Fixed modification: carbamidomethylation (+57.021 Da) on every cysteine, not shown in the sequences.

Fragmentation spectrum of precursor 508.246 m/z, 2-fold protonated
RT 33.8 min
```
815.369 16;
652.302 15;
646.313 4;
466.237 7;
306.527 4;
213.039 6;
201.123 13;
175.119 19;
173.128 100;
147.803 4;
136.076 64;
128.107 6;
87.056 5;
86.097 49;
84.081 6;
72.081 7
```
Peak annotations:
mz,ion
86.097,L/I immonium
136.076,Y immonium
173.128,a2
175.119,y1
201.123,b2
466.237,y4
652.302,y6
815.369,y7
Sequence: SIYGEGAYR
How sure: firm
Other contenders: none in contention
PTMs: none
Share of listed intensity explained: 87%
Protein: Epimerase (NS220_12000, A0A147EVW1)
Position in protein: 131-139
Measured neutral mass: 1014.477 Da
Order not shown by the fragments: S1-I2, G4-E5, G6-Y8

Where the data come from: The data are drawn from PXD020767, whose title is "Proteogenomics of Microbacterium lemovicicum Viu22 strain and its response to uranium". Sample source (organism): Microbacterium sp. LEw-1055. The sample: strain: Viu22. Protease: trypsin. Run on Q Exactive HF.